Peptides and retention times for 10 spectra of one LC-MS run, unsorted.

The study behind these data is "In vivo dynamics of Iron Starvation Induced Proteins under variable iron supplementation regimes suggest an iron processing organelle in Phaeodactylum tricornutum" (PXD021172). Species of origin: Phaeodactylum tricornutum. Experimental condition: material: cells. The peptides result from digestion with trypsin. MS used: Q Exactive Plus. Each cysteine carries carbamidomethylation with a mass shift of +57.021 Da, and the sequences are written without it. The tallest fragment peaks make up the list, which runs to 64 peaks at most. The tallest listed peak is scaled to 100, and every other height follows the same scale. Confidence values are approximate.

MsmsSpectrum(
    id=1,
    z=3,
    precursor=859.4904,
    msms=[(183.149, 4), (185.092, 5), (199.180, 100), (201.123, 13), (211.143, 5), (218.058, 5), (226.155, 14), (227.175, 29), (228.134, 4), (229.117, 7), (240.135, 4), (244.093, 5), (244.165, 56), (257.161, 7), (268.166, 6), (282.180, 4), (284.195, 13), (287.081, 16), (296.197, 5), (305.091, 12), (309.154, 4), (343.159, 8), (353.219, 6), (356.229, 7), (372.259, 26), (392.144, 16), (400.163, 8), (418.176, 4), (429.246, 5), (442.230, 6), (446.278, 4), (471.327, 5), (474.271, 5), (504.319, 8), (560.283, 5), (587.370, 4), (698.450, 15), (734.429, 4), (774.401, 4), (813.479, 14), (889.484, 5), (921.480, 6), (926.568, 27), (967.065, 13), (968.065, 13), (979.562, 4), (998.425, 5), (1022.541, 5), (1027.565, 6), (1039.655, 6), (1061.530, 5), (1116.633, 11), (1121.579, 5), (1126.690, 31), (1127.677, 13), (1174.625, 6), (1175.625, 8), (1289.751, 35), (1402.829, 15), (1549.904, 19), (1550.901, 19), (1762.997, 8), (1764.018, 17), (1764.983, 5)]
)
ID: LIGCSIGIGGVFLYSIIDNLVKPK, probability 0.99
Peaks accounted for: 199.180 (a2), 201.123 (int(SI)), 218.058 (int(GC)), 226.155 (y2-H2O), 227.175 (b2), 228.134 (int(NL)), 229.117 (int(ID)), 244.165 (y2), 284.195 (b3), 287.081 (int(GCS-H2O)), 305.091 (int(GCS)), 343.159 (int(IDN)), 372.259 (y3), 418.176 (int(IGCS)), 442.230 (int(DNLV)), 471.327 (y4), 698.450 (y6), 813.479 (y7), 926.568 (y8), 967.065 (y18²⁺), 1027.565 (b11), 1039.655 (y9), 1126.690 (y10), 1174.625 (b12), 1175.625 (y22²⁺), 1289.751 (y11), 1402.829 (y12), 1549.904 (y13), 1550.901 (y13 M+1), 1762.997 (y16)
RT: 97.4 min

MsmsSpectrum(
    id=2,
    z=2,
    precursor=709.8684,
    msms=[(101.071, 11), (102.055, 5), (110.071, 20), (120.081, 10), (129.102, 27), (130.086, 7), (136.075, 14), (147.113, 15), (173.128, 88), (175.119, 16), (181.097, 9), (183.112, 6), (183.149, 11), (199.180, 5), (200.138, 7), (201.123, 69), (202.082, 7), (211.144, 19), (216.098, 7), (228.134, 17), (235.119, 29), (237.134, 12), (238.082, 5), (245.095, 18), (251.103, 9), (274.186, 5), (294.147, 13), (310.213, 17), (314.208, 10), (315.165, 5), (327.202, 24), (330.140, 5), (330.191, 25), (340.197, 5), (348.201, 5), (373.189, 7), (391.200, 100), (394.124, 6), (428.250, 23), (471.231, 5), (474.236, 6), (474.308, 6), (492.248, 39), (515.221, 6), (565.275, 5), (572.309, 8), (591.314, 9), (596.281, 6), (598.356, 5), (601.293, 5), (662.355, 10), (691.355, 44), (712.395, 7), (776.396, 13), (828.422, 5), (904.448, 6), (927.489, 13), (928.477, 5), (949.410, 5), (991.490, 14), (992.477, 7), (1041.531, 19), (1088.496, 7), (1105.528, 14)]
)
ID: SLINSQNAVTPM[Oxidation]K, probability 0.99
Peaks accounted for: 101.071 (imm. Q), 129.102 (y1-H2O), 130.086 (y1-NH3), 147.113 (y1), 173.128 (a2), 183.112 (b2-H2O), 200.138 (int(IN-CO)), 201.123 (b2), 202.082 (int(NS)), 216.098 (int(SQ)), 228.134 (int(IN)), 245.095 (int(PM[Oxidation])), 294.147 (y2), 314.208 (b3), 315.165 (int(INS)), 327.202 (y3-CH4SO), 330.140 (int(NSQ)), 373.189 (y3-H2O), 391.200 (y3), 428.250 (b4), 474.236 (y4-H2O), 492.248 (y4), 591.314 (y5), 598.356 (y6-CH4SO), 601.293 (y11-NH3²⁺), 662.355 (y6), 712.395 (y7-CH4SO), 776.396 (y7), 828.422 (b8), 904.448 (y8), 927.489 (b9), 991.490 (y9), 1041.531 (y10-CH4SO), 1088.496 (y10-NH3), 1105.528 (y10)
RT: 27.8 min

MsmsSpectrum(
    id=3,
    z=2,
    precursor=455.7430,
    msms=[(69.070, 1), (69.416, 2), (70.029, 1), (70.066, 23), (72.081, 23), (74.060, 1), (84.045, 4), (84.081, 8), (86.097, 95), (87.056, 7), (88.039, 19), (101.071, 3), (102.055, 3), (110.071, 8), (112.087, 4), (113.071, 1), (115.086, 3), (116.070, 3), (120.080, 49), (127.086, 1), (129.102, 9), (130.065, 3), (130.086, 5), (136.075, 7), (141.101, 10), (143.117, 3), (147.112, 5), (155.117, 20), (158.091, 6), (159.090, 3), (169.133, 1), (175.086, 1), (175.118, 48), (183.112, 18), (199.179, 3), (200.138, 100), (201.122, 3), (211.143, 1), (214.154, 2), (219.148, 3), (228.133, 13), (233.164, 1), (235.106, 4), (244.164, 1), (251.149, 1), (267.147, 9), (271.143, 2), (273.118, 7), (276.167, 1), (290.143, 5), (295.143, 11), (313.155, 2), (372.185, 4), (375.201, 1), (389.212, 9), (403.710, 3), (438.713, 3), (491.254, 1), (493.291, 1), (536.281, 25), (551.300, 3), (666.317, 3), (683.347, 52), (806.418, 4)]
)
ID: NIFFVDR, probability 0.99
Peaks accounted for: 72.081 (imm. V), 86.097 (imm. L/I), 87.056 (a1), 88.039 (imm. D), 112.087 (imm. R-NH3), 120.080 (imm. F), 158.091 (y1-NH3), 175.118 (y1), 200.138 (a2), 228.133 (b2), 267.147 (int(FF-CO)), 273.118 (y2-NH3), 290.143 (y2), 295.143 (int(FF)), 372.185 (y3-NH3), 375.201 (b3), 389.212 (y3), 536.281 (y4), 666.317 (y5-NH3), 683.347 (y5)
RT: 49.3 min

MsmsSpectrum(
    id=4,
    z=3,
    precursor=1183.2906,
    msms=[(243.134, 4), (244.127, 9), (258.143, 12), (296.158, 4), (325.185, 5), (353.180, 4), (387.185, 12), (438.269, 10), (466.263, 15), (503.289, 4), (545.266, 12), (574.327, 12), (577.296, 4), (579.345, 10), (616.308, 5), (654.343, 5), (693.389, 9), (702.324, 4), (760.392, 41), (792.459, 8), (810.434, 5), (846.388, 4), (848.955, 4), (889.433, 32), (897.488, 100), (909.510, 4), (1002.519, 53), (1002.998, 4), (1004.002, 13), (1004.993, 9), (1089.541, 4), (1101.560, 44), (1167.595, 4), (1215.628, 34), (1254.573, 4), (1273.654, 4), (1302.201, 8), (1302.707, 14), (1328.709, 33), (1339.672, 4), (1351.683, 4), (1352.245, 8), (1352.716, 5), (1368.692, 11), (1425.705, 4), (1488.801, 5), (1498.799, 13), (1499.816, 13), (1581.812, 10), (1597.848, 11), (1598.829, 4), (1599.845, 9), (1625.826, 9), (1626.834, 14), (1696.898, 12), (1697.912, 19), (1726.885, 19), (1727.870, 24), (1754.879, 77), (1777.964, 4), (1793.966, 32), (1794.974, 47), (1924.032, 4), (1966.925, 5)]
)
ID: SGLEWCIVRPGGLTVEPPTGIINVIEGEAGSIAR, probability 0.98
Peaks accounted for: 243.134 (int(LE)), 258.143 (b3), 296.158 (int(PPT)), 325.185 (int(PGGL)), 353.180 (int(PPTG)), 387.185 (b4), 466.263 (int(PPTGI)), 503.289 (y5), 574.327 (y6), 579.345 (int(PPTGII)), 760.392 (y8), 846.388 (b7), 848.955 (y17²⁺), 889.433 (y9), 897.488 (y18²⁺), 1002.519 (y10), 1101.560 (b9), 1215.628 (y12), 1273.654 (b24²⁺), 1302.201 (y26²⁺), 1302.707 (y26²⁺ M+1), 1328.709 (y13), 1425.705 (b13), 1498.799 (y15), 1597.848 (a15), 1599.845 (y16), 1625.826 (b15), 1626.834 (b15 M+1), 1696.898 (y17), 1697.912 (y17 M+1), 1726.885 (a16), 1754.879 (b16), 1793.966 (y18), 1794.974 (y18 M+1)
RT: 86.7 min

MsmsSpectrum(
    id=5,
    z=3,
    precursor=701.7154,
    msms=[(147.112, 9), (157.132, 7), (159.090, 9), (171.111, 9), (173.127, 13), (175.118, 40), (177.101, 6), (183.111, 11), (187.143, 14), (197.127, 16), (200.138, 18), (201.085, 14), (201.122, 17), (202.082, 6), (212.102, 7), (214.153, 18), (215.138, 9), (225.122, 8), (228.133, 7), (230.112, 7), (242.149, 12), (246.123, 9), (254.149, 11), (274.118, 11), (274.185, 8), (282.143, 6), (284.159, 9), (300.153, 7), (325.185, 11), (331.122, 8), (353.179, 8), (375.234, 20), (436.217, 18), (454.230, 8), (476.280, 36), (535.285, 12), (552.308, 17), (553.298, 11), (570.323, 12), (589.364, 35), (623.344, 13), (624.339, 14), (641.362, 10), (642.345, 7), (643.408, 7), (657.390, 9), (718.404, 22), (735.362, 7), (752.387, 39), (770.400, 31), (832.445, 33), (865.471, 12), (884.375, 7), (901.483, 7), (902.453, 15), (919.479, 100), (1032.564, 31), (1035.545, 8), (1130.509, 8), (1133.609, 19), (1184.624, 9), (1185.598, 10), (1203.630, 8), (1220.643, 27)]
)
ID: QLGATVAEISTLSNELTTVR, probability 0.99
Peaks accounted for: 171.111 (int(LG)), 173.127 (int(TV-CO)), 175.118 (y1), 183.111 (int(TV-H2O)), 187.143 (int(TL-CO)), 197.127 (int(TL-H2O)), 201.085 (int(AE)), 201.122 (int(TV)), 202.082 (int(SN)), 212.102 (int(GAT-H2O)), 214.153 (a2), 215.138 (int(TL)), 225.122 (b2-NH3), 230.112 (int(GAT)), 242.149 (b2), 274.185 (y2), 282.143 (b3-NH3), 300.153 (int(VAE)), 331.122 (int(SNE)), 353.179 (b4-NH3), 375.234 (y3), 454.230 (b5-NH3), 476.280 (y4), 552.308 (b6-H2O), 553.298 (b6-NH3), 570.323 (b6), 589.364 (y5), 623.344 (b7-H2O), 624.339 (b7-NH3), 641.362 (b7), 718.404 (y6), 752.387 (b8-H2O), 770.400 (b8), 832.445 (y7), 865.471 (b9-H2O), 902.453 (y8-NH3), 919.479 (y8), 1032.564 (y9), 1133.609 (y10), 1203.630 (y11-NH3), 1220.643 (y11)
RT: 72.1 min

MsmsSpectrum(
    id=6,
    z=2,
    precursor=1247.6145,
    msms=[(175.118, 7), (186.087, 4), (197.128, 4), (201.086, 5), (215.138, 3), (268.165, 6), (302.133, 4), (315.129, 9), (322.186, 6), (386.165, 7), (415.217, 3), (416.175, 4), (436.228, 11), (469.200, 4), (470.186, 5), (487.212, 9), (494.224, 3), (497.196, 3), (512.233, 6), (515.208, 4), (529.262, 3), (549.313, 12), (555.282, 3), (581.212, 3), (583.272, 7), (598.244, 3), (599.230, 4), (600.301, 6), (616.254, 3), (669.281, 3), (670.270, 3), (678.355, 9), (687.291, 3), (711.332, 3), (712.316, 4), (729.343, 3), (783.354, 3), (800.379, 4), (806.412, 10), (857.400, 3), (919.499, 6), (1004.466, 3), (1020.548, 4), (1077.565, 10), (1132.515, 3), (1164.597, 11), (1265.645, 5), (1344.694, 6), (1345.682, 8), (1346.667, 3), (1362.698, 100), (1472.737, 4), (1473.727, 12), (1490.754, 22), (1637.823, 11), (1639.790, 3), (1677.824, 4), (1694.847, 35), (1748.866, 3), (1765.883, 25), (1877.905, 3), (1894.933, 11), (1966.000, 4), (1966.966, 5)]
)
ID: ITAENAEAGFQPTSGTLQELNFR, probability 0.99
Peaks accounted for: 175.118 (y1), 186.087 (int(NA)), 197.128 (b2-H2O), 201.086 (int(AE)), 215.138 (b2), 268.165 (b3-H2O), 302.133 (int(TAE)), 315.129 (int(AEN)), 322.186 (y2), 386.165 (int(AENA)), 415.217 (b4), 416.175 (int(TAEN)), 436.228 (y3), 512.233 (b5-NH3), 529.262 (b5), 549.313 (y4), 583.272 (b6-NH3), 600.301 (b6), 678.355 (y5), 711.332 (b7-H2O), 712.316 (b7-NH3), 729.343 (b7), 783.354 (b8-NH3), 800.379 (b8), 806.412 (y6), 857.400 (b9), 919.499 (y7), 1004.466 (b10), 1020.548 (y8), 1077.565 (y9), 1132.515 (b11), 1164.597 (y10), 1265.645 (y11), 1344.694 (y12-H2O), 1345.682 (y12-NH3), 1362.698 (y12), 1472.737 (y13-H2O), 1473.727 (y13-NH3), 1490.754 (y13), 1637.823 (y14), 1677.824 (y15-NH3), 1694.847 (y15), 1748.866 (y16-NH3), 1765.883 (y16), 1877.905 (y17-NH3), 1894.933 (y17)
RT: 60.6 min

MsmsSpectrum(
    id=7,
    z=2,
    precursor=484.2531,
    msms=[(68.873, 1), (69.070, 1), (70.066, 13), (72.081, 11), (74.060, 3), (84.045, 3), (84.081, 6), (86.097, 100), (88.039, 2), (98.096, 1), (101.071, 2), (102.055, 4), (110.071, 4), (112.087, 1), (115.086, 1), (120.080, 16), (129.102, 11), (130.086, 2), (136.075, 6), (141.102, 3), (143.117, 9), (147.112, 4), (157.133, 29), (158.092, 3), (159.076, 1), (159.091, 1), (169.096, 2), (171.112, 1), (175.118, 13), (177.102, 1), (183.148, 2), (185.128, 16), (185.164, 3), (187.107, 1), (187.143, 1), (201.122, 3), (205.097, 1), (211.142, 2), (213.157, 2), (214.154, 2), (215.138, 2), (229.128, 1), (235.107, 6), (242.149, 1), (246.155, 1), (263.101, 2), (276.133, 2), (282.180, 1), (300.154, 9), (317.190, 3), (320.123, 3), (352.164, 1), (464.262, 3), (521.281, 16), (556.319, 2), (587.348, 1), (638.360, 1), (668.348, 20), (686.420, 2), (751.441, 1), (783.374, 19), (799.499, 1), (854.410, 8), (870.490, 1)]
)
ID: LADFGFAAR, probability 0.99
Peaks accounted for: 86.097 (imm. L/I), 88.039 (imm. D), 112.087 (imm. R-NH3), 120.080 (imm. F), 157.133 (a2), 158.092 (y1-NH3), 175.118 (y1), 177.102 (int(FG-CO)), 185.128 (b2), 205.097 (int(FG)), 229.128 (y2-NH3), 235.107 (int(DF-CO)), 246.155 (y2), 263.101 (int(DF)), 276.133 (int(GFA)), 300.154 (b3), 317.190 (y3), 320.123 (int(DFG)), 352.164 (int(FGF)), 464.262 (y4), 521.281 (y5), 668.348 (y6), 783.374 (y7), 854.410 (y8)
RT: 45.7 min

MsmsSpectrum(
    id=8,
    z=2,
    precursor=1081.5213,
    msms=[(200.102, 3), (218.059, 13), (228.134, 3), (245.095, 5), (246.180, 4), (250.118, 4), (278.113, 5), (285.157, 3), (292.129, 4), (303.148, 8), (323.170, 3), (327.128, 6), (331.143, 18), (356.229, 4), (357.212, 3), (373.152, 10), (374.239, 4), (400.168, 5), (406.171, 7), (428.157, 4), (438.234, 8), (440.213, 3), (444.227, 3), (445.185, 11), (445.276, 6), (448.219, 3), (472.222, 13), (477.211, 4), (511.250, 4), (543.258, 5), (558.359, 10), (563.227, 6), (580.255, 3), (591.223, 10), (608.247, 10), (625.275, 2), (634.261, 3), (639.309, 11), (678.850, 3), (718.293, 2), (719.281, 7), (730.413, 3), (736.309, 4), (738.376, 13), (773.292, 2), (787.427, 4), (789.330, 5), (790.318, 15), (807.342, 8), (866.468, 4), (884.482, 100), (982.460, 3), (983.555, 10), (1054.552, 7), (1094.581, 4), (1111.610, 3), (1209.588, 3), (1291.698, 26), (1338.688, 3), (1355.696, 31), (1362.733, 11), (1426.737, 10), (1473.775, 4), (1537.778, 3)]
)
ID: CGINYQAPM[Oxidation]QVPGGDLAQVK, probability 0.99
Peaks accounted for: 200.102 (int(QA)), 218.059 (b2), 228.134 (int(IN)), 245.095 (int(PM[Oxidation])), 246.180 (y2), 250.118 (int(NY-CO)), 278.113 (int(NY)), 285.157 (int(GIN)), 292.129 (int(YQ)), 303.148 (a3), 327.128 (int(PGGD)), 331.143 (b3), 356.229 (y3-H2O), 357.212 (y3-NH3), 373.152 (int(PM[Oxidation]Q)), 374.239 (y3), 406.171 (int(NYQ)), 428.157 (b4-NH3), 440.213 (int(PGGDL)), 445.185 (b4), 445.276 (y4), 448.219 (int(GINY)), 472.222 (int(PM[Oxidation]QV)), 477.211 (int(NYQA)), 511.250 (int(PGGDLA)), 558.359 (y5), 580.255 (a5), 591.223 (b5-NH3), 608.247 (b5), 718.293 (b6-H2O), 719.281 (b6-NH3), 730.413 (y7), 736.309 (b6), 787.427 (y8), 789.330 (b7-H2O), 790.318 (b7-NH3), 807.342 (b7), 866.468 (y9-H2O), 884.482 (y9), 983.555 (y10), 1094.581 (y11-NH3), 1111.610 (y11), 1291.698 (y13-CH4SO), 1355.696 (y13), 1362.733 (y14-CH4SO), 1426.737 (y14), 1537.778 (y15-NH3)
RT: 46.9 min

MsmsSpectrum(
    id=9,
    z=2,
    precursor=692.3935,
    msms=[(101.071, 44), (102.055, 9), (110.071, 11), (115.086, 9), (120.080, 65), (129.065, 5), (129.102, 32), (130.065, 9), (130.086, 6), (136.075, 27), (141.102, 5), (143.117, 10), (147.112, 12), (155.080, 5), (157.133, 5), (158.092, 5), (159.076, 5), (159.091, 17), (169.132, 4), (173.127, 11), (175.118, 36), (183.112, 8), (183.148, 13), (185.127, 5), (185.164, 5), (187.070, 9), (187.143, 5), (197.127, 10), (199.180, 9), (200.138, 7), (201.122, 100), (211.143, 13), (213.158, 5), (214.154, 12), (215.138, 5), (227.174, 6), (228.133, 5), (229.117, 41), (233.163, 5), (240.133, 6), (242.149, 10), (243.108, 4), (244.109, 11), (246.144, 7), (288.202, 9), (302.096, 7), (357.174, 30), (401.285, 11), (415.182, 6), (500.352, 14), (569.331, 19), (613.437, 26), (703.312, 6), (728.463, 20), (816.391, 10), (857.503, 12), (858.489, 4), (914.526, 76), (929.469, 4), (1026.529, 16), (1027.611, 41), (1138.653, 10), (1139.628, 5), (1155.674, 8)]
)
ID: DIQLGEDIVLLR, probability 0.99
Peaks accounted for: 101.071 (imm. Q), 102.055 (imm. E), 158.092 (y1-NH3), 159.076 (int(GE-CO)), 175.118 (y1), 185.164 (int(IV-CO)), 187.070 (int(GE)), 199.180 (int(LL-CO)), 201.122 (a2), 213.158 (int(IV)), 214.154 (int(IQ-CO)), 227.174 (int(LL)), 229.117 (b2), 242.149 (int(IQ)), 288.202 (y2), 302.096 (int(GED)), 357.174 (b3), 401.285 (y3), 415.182 (int(LGED)), 500.352 (y4), 569.331 (y10-H2O²⁺), 613.437 (y5), 728.463 (y6), 857.503 (y7), 914.526 (y8), 1027.611 (y9), 1155.674 (y10)
RT: 72.1 min

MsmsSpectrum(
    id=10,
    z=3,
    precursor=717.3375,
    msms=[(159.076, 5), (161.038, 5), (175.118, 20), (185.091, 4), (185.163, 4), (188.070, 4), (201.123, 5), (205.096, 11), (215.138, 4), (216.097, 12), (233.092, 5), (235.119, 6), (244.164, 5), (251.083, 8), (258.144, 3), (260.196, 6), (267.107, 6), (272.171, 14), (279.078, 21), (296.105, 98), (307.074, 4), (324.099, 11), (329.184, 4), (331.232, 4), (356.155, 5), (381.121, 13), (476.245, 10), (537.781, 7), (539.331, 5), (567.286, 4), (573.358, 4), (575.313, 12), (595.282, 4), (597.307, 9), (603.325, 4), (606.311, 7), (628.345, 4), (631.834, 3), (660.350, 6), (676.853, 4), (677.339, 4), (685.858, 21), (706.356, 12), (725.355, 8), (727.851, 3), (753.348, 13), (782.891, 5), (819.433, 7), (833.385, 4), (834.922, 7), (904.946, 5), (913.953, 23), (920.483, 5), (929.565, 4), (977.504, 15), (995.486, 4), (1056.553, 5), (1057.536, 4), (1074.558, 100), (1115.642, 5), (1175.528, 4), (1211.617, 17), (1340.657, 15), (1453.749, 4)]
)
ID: CYGTSQIEHPGTLMVATER, probability 0.99
Peaks accounted for: 159.076 (int(GT)), 175.118 (y1), 215.138 (int(TL)), 216.097 (int(SQ)), 235.119 (int(HP)), 267.107 (int(EH)), 296.105 (a2), 324.099 (b2), 381.121 (b3), 476.245 (y4), 537.781 (y10²⁺), 575.313 (y5), 597.307 (y11-H2O²⁺), 606.311 (y11²⁺), 706.356 (y6), 782.891 (y14-NH3²⁺), 819.433 (y7), 834.922 (y15²⁺), 904.946 (y17-H2O²⁺), 913.953 (y17²⁺), 920.483 (y8), 977.504 (y9), 995.486 (y18²⁺), 1056.553 (y10-H2O), 1057.536 (y10-NH3), 1074.558 (y10), 1211.617 (y11), 1340.657 (y12), 1453.749 (y13)
RT: 39.7 min